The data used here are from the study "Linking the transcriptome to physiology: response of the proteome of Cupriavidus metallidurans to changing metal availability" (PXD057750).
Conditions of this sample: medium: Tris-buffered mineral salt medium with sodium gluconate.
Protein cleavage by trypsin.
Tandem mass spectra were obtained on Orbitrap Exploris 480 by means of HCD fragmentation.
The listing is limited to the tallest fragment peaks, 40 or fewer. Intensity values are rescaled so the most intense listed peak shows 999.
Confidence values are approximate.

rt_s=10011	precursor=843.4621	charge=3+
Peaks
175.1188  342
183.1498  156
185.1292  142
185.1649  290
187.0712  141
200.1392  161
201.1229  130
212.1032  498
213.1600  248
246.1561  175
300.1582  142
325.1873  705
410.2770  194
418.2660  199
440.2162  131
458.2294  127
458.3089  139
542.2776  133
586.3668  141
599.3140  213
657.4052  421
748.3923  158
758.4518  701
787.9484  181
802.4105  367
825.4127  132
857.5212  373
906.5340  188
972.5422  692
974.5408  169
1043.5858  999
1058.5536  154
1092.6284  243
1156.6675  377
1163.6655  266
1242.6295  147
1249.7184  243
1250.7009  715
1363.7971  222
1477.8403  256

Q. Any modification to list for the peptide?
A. No, nothing to report.

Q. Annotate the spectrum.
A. y_1 175.1188; y_2 246.1561; y_4 458.3089; y_5 586.3668; y_6 657.4052; y_7 758.4518; y_8 857.5212; y_9 972.5422; y_10 1043.5858; y_11 1156.6675; b_2 213.1600; b_8 802.4105; a_2 185.1649; internal-IA 185.1292; internal-AD 187.0712; internal-SL 201.1229; internal-IAD 300.1582

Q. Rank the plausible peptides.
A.
* VIADQFGAPTTASLIADVTAQIVAR, 99%